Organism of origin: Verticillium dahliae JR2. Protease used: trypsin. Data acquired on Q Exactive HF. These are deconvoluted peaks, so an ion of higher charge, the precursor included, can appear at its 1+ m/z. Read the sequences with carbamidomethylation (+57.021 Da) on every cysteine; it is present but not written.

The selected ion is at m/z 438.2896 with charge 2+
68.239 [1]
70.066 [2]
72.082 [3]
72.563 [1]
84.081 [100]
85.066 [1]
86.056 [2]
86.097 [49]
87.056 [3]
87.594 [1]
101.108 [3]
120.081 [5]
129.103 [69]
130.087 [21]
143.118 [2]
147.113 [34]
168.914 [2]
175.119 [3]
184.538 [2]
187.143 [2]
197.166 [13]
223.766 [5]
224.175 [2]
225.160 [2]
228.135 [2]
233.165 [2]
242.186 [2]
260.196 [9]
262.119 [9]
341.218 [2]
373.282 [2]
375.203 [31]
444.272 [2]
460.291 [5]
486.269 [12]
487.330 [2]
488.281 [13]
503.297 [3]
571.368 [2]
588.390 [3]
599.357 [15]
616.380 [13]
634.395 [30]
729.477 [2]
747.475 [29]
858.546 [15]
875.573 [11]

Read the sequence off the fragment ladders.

The 2+ precursor at m/z 438.2896 corresponds to a neutral mass of 874.565 Da.

Reading the y ions from the C-terminus, with water plus a proton (19.018) as the start:
y1 147.113: +128.095 = K
y2 260.196: +113.083 = L/I
y3 373.282: +113.086 = L/I
y4 487.330: +114.048 = N
y5 634.395: +147.065 = F
y6 747.475: +113.080 = L/I
From the last y ion to the whole peptide (MH+): 128.10 = K

b series from the N-terminal end, starting value H+ (1.007):
b2 242.186: +241.179 = a mass that would fit K + L/I
b4 503.297: +261.111 = a mass that would fit F + N
b5 616.380: +113.083 = L/I
b6 729.477: +113.097 = L/I
Last b ion to MH+ minus water: 128.08 = K

The peptide KLFNLIK is the match, with a theoretical mass of 874.564 Da. Caveat: nothing in these steps tells L from I.

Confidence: very high
Marked peaks: [(84.08, "immonium K-NH3"), (86.10, "immonium L/I"), (87.06, "immonium N"), (101.11, "a1"), (120.08, "immonium F"), (129.10, "y1-H2O"), (130.09, "y1-NH3"), (147.11, "y1"), (224.18, "b2-H2O"), (225.16, "b2-NH3"), (228.14, "internal NL"), (242.19, "b2"), (260.20, "y2"), (262.12, "internal FN"), (341.22, "internal NLI"), (373.28, "y3"), (375.20, "internal LFN"), (486.27, "b4-NH3"), (487.33, "y4"), (503.30, "b4"), (588.39, "a5"), (599.36, "b5-NH3"), (616.38, "b5"), (634.40, "y5"), (729.48, "b6"), (747.48, "y6"), (875.57, "precursor")]